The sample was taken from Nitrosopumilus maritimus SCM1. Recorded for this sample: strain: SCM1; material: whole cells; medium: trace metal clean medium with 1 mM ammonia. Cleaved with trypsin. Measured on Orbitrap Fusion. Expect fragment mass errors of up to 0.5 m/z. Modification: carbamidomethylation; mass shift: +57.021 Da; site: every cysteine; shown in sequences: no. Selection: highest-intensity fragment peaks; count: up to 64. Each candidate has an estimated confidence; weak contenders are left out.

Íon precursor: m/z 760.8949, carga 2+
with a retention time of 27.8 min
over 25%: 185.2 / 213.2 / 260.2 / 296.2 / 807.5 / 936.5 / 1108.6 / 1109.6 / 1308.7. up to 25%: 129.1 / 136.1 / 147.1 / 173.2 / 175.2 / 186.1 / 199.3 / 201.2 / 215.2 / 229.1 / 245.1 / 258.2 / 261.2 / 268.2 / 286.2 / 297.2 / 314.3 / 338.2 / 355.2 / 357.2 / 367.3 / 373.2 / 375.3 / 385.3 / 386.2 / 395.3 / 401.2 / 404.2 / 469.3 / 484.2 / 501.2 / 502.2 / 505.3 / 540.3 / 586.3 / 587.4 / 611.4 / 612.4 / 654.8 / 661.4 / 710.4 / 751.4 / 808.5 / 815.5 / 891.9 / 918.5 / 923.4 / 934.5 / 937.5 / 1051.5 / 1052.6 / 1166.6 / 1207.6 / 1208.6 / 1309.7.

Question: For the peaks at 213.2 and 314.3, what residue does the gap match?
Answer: The match is threonine (T): gap 101.1, residue mass 101.0.

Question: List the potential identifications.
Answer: VITVGDEPVAAMYR (near certain)

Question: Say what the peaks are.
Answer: 175.2 = y(1), 338.2 = y(2), 469.3 = y(3), 540.3 = y(4), 611.4 = y(5), 710.4 = y(6), 807.5 = y(7), 404.2 = y(7)(2+), 936.5 = y(8), 1051.5 = y(9), 1108.6 = y(10), 1207.6 = y(11), 1308.7 = y(12), 654.8 = y(12)(2+), 213.2 = b(2), 314.3 = b(3), 1052.6 = b(11), 918.5 = y(8)-H2O, 296.2 = b(3)-H2O, 395.3 = b(4)-H2O, 1166.6 = b(12)-NH3, 185.2 = a(2), 286.2 = a(3), 385.3 = a(4), 136.1 = imm Y, 612.4 = y(5) isotope, 808.5 = y(7) isotope, 937.5 = y(8) isotope, 1109.6 = y(10) isotope, 1208.6 = y(11) isotope, 1309.7 = y(12) isotope

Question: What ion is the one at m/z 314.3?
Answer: For m/z 314.3, the assignment is b(3): the first 3 residues (VIT), charge 1+.

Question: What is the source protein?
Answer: Lysine biosynthesis enzyme LysX (Nmar_1288, A9A1K5), residues 183 to 196.

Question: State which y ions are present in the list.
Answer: y1, y2, y3, y4, y5, y6, y7, y8, y9, y10, y11 and y12.